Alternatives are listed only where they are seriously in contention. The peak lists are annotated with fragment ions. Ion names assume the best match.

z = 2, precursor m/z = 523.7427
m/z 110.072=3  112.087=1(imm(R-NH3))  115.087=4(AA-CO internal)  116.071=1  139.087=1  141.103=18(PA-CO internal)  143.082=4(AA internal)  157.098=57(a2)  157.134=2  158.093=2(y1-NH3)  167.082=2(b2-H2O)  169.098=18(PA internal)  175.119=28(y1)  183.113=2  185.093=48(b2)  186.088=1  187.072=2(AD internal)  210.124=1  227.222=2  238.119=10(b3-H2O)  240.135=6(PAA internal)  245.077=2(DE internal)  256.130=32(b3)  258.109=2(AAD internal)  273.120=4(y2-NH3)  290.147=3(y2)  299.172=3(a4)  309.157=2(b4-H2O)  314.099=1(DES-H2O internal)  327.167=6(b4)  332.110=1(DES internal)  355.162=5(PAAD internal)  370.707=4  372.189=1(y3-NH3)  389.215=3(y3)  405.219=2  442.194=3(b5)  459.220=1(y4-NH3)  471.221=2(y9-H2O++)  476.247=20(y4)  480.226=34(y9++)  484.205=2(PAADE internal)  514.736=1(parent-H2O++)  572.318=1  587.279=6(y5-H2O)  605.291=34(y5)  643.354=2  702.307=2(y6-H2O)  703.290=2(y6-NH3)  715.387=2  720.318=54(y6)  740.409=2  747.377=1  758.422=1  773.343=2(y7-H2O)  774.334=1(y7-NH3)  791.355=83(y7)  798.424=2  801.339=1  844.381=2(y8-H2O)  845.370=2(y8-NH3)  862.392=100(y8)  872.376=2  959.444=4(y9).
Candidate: SPAADESVDR [99%]
Molecular formula: C41H67N13O19
Precursor mass error: +3.1 ppm
Observed mass: 1045.471 Da
Residues the ladder does not order: none

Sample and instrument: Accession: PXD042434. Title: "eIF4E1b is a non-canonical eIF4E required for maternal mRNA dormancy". Species: Danio rerio. Proteolytic enzyme: trypsin. The spectra were recorded with HCD fragmentation.